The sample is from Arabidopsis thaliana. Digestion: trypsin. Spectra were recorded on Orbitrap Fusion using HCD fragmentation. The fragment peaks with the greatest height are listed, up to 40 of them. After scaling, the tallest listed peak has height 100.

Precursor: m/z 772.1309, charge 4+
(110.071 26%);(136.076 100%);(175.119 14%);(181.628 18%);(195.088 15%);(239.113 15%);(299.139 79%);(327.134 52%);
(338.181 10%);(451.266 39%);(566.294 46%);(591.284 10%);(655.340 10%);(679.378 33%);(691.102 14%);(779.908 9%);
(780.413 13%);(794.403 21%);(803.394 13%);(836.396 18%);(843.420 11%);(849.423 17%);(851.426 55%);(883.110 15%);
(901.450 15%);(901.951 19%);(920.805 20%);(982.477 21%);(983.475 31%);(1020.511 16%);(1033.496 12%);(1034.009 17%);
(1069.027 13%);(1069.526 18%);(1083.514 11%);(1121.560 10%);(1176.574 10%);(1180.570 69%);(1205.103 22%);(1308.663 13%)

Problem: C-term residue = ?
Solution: R, arginine.

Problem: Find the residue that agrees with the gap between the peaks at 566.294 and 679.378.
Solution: Spacing 113.084 -> leucine or isoleucine (L/I), residue mass 113.084.

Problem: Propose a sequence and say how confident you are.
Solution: YYITHGTIATYNEHLKPTMGDIDLYR (almost certain)

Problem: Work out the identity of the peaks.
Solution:
136.076 → immonium Y
299.139 → a(2)+
1180.570 → y(10)+
851.426 → y(7)+
327.134 → b(2)+
566.294 → y(4)+
451.266 → y(3)+
679.378 → y(5)+
110.071 → immonium H
794.403 → y(6)+
982.477 → y(8)+
901.951 → y(15)++ isotope
1069.526 → y(18)++ isotope
836.396 → b(7)+
1020.511 → b(9)+
901.450 → y(15)++
239.113 → internal-TH
195.088 → internal-HG
175.119 → y(1)+
803.394 → y(21)+++
780.413 → y(13)++ isotope
1308.663 → y(11)+
1069.027 → y(18)++
1033.496 → y(17)++
1083.514 → y(9)+
338.181 → y(2)+
1121.560 → b(10)+
779.908 → y(13)++

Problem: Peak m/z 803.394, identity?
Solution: The ion observed at m/z 803.394 is y(21)+++. It represents the last 21 residues (GTIATYNEHLKPTMGDIDLYR), charge 3+.

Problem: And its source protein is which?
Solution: DExH-box ATP-dependent RNA helicase DExH12 (BRR2A, Q9SYP1), residues 1015 to 1040; the same sequence is also encoded elsewhere (other genes: 3).

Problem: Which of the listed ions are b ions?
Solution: b2, b7, b9 and b10.

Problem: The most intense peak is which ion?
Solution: m/z 136.076: immonium Y, the immonium ion of tyrosine.